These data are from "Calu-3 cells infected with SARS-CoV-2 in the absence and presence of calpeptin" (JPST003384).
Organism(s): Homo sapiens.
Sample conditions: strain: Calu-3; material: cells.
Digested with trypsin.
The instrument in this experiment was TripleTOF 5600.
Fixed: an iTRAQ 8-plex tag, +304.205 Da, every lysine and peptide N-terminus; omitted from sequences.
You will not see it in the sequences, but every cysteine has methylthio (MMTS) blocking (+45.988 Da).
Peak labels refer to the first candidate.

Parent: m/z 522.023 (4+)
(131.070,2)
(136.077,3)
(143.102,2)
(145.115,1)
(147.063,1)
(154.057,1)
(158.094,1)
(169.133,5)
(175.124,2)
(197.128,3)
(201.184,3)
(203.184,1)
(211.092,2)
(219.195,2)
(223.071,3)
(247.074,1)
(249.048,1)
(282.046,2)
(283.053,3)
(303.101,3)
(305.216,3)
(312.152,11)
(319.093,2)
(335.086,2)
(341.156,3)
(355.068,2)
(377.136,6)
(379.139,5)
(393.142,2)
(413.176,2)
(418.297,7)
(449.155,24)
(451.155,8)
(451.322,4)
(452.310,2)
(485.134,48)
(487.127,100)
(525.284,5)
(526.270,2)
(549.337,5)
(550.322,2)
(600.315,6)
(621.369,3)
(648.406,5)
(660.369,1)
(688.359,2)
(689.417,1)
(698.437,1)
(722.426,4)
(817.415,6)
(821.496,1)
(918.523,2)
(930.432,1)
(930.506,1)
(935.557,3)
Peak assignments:
y1 +K: 451.32
y2 +C: 600.32
b3 +YGY: 688.36
b4 +E: 817.42
b5 +I: 930.51
a3: 660.37
Y immonium: 136.08
intact tag: 305.22
Proposed peptides:
1. YGYEIPVDMLCK | fairly confident, 90%
Mods: only the fixed ones; Formula: C80[13C]14H149N19[15N]2O25S3; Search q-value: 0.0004; Source protein: Proteasome subunit alpha type-6 (PSMA6, P60900); Location: 105-116; Measured neutral mass: 2084.063 Da; Order not shown by the fragments: Y1-Y3, P6-L10